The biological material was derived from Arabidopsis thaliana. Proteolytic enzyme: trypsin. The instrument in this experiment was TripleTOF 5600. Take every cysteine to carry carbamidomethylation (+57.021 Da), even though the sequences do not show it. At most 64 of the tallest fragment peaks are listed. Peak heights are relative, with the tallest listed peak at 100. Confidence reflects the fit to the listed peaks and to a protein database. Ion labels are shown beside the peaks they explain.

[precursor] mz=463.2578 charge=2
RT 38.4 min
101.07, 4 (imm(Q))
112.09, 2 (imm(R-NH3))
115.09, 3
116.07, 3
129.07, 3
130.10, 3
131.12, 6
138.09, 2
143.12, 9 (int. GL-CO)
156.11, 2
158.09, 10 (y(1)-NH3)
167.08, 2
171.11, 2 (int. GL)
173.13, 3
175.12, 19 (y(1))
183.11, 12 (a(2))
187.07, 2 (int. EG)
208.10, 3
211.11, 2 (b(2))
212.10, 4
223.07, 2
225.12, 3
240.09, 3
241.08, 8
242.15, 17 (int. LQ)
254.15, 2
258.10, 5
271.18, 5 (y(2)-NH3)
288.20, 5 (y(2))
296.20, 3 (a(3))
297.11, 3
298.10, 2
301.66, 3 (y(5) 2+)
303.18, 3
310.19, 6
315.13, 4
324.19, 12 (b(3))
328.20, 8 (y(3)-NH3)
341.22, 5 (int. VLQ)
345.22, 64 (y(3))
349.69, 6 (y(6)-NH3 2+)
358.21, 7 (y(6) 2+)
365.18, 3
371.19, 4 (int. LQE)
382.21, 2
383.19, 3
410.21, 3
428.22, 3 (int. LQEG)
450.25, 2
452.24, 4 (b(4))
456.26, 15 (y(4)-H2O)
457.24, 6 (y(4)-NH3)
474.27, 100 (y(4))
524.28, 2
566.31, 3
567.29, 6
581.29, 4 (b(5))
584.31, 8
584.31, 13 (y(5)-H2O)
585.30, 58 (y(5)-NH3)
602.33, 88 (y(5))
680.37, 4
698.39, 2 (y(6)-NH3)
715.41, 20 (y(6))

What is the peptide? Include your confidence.
1) [-17.0265]-QVLQEGLR (99%)

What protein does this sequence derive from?
Varicose-related protein (VCR, Q9LTT9), residues 1089 to 1096 (other genes whose proteins hold it: 3).